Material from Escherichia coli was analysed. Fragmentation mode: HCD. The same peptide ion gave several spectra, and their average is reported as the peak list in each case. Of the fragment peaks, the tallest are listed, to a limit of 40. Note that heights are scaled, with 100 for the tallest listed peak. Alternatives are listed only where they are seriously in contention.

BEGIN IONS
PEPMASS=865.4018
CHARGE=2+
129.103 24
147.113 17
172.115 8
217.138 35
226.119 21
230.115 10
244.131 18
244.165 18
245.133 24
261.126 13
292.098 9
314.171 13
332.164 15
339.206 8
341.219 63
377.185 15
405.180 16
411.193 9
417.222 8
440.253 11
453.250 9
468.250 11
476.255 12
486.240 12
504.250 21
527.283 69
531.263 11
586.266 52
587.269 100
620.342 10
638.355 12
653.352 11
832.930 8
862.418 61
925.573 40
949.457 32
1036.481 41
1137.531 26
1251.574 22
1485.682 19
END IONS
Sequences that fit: {"MISFNTSSPYANANGR": "confident, 99%"}
Identified fragments: 217.138 a_2 | 245.133 b_2 | 332.164 b_3 | 417.222 y_4 | 531.263 y_5 | 862.418 y_8 | 949.457 y_9 | 1036.481 y_10 | 1137.531 y_11 | 1251.574 y_12 | 1485.682 y_14